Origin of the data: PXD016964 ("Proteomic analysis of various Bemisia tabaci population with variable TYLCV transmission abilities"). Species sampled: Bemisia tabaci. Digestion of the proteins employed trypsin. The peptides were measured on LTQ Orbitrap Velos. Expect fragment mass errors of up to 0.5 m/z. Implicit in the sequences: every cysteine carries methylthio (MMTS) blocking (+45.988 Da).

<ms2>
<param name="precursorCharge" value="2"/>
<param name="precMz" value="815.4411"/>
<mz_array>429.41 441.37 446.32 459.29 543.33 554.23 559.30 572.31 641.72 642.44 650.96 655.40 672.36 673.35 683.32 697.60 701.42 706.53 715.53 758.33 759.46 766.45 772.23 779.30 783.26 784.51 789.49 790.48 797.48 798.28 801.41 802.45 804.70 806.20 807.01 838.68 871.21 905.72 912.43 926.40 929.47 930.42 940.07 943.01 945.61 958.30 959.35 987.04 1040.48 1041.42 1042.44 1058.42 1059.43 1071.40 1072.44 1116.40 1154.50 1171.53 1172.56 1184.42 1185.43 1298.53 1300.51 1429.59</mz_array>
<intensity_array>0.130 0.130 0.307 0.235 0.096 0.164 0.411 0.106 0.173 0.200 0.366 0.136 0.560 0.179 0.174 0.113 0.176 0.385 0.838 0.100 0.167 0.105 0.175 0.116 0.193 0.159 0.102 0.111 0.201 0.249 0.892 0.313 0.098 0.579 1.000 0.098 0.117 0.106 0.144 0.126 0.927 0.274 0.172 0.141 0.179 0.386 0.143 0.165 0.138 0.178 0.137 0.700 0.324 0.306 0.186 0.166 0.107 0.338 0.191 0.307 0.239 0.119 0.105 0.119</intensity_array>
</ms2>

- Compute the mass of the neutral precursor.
  Neutral mass: 1628.868 Da; formula: (m/z − 1.00728) × 2.

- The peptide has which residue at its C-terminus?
  The residue is lysine (K).

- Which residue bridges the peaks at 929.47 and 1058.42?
  gap=128.95; residue=glutamate (E); residue mass=129.04

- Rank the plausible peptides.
  SIEELEKELLNGQK
Estimated confidence: 0.99

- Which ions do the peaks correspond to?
  446.32 [y4], 459.29 [b4], 554.23 [b5-H2O], 559.30 [y5], 572.31 [b5], 650.96 [y11++], 655.40 [y6-NH3], 672.36 [y6], 683.32 [b6-H2O], 701.42 [b6], 715.53 [y12++], 801.41 [y7], 802.45 [y7 13C], 806.20 [p-H2O++], 912.43 [y8-NH3], 929.47 [y8], 930.42 [y8 13C], 958.30 [b8], 959.35 [b8 13C], 1040.48 [y9-H2O], 1041.42 [y9-NH3], 1042.44 [y9-NH3 13C], 1058.42 [y9], 1059.43 [y9 13C], 1071.40 [b9], 1072.44 [b9 13C], 1154.50 [y10-NH3], 1171.53 [y10], 1172.56 [y10 13C], 1184.42 [b10], 1185.43 [b10 13C], 1298.53 [b11], 1300.51 [y11], 1429.59 [y12]

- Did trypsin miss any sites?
  Missed cleavages: 1; C-terminal to K7.